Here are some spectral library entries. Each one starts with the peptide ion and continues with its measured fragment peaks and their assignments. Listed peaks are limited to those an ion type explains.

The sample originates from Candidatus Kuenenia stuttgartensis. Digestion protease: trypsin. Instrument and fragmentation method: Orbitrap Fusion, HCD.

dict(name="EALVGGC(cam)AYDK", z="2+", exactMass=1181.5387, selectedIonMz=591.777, mz_array=[129.1030, 130.0871, 136.0765, 147.1137, 173.0931, 183.0775, 185.1659, 201.0882, 213.1611, 262.1411, 275.0824, 289.0983, 296.1621, 314.1727, 346.1198, 395.2309, 425.2052, 435.1970, 496.2429, 510.1678, 656.2743, 713.2961, 752.3068, 770.3177, 869.3868, 982.4714], intensity_array=[3, 1, 1, 3, 11, 8, 10, 32, 3, 6, 4, 1, 9, 18, 5, 2, 9, 2, 6, 1, 3, 13, 1, 100, 38, 10], ann=["y1-H2O", "y1-NH3", "imm. Y", "y1", "a2", "b2-H2O", "internal LV-CO", "b2", "internal LV", "y2", "internal GGC(cam)", "internal GC(cam)A", "b3-H2O", "b3", "internal GGC(cam)A", "b4-H2O", "y3", "y8(2+)", "y4", "internal C(cam)AYD", "y5", "y6", "y7-H2O", "y7", "y8", "y9"])
Probability: 99%

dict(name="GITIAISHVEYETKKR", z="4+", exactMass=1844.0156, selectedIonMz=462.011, mz_array=[136.0766, 143.1188, 157.1346, 171.1139, 175.1201, 185.1298, 187.1453, 197.1047, 197.1297, 201.1247, 207.0890, 209.1411, 215.1404, 225.0997, 229.1196, 230.1513, 237.1361, 254.1515, 266.6836, 272.1623, 286.1781, 303.2158, 320.1736, 324.1686, 338.1844, 348.1687, 366.1794, 397.2182, 409.2220, 412.7375, 426.2289, 431.3112, 437.2532, 453.2119, 457.7621, 463.9236, 464.2581, 468.2535, 477.2590, 487.6027, 487.9371, 526.7936, 532.3599, 595.3235, 629.8348, 638.8398, 661.4034, 686.3770, 686.8779, 695.3823, 721.8954, 722.3961, 730.9011, 731.4021, 787.4432, 787.9448, 824.4689, 935.5005, 953.5111, 1035.5582, 1052.5801, 1189.6400, 1276.6718], intensity_array=[5, 91, 17, 16, 13, 8, 100, 4, 3, 2, 2, 4, 18, 19, 2, 1, 4, 5, 6, 6, 6, 6, 2, 9, 5, 2, 2, 4, 9, 4, 7, 4, 1, 4, 2, 3, 3, 2, 2, 7, 10, 7, 12, 21, 3, 41, 8, 1, 1, 12, 4, 5, 50, 59, 2, 3, 18, 4, 38, 2, 31, 3, 5], ann=["imm. Y", "a2", "internal IA-CO", "b2", "y1", "internal IA", "internal IT-CO", "internal SH-CO", "internal IT-H2O", "internal IS", "internal SH-H2O", "internal HV-CO", "internal IT", "internal SH", "internal VE", "internal TK", "internal HV", "b3-H2O", "y4(2+)", "b3", "internal TIA", "y2", "internal ISH-H2O", "internal SHV", "internal ISH", "internal HVE-H2O", "internal HVE", "y9(3+)", "internal AISH", "y6(2+)", "y10(3+)", "y3", "internal ISHV", "internal SHVE", "prec-NH3(4+)", "y11(3+)", "y11(3+)+i", "y7-H2O(2+)", "y7(2+)", "y12(3+)", "y12(3+)+i", "y8(2+)", "y4", "y9(2+)", "y10-H2O(2+)", "y10(2+)", "y5", "y11-H2O(2+)", "y11-H2O(2+)+i", "y11(2+)", "y12-H2O(2+)", "y12-H2O(2+)+i", "y12(2+)", "y12(2+)+i", "y13(2+)", "y13(2+)+i", "y6", "y7-H2O", "y7", "y8-NH3", "y8", "y9", "y10"])
Probability: 99%

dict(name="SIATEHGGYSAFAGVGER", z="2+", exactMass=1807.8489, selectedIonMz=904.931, mz_array=[173.1294, 175.1200, 195.0888, 201.1245, 267.1100, 272.1619, 344.1581, 355.1993, 361.1849, 368.1584, 373.2102, 439.1963, 484.2425, 502.2532, 517.2755, 588.3133, 611.3179, 621.3016, 639.3130, 645.3083, 654.3133, 678.3239, 696.3351, 709.8294, 718.8353, 735.3815, 753.3566, 769.3588, 795.8723, 804.8776, 806.4192, 861.4178, 888.4240, 893.4521, 895.9310, 916.4214, 985.4417, 1003.4520, 1056.5208, 1074.4891, 1113.5372, 1170.5594, 1221.5592, 1292.5957, 1307.6185, 1349.6180, 1436.6614, 1448.6852, 1537.7091, 1608.7463], intensity_array=[13, 8, 3, 13, 4, 11, 3, 8, 10, 3, 5, 3, 9, 4, 10, 10, 16, 5, 17, 4, 63, 3, 8, 4, 9, 11, 7, 25, 7, 43, 11, 3, 4, 24, 27, 7, 3, 2, 11, 3, 29, 100, 5, 4, 46, 3, 14, 4, 6, 5], ann=["a2", "y1", "internal HG", "b2", "internal EH", "b3", "y3-NH3", "b4-H2O", "y3", "internal TEH", "b4", "internal ATEH", "b5-H2O", "b5", "y5", "y6", "a6", "b6-H2O", "b6", "y13-H2O(2+)", "y13(2+)", "b7-H2O", "b7", "y14-H2O(2+)", "y14(2+)", "y7", "b8", "y15(2+)", "y16-H2O(2+)", "y16(2+)", "y8", "y17(2+)", "a9", "y9", "prec-H2O(2+)", "b9", "b10-H2O", "b10", "y10", "b11", "y11", "y12", "b12", "b13", "y13", "b14", "y14", "b15", "y15", "y16"])
Probability: 99%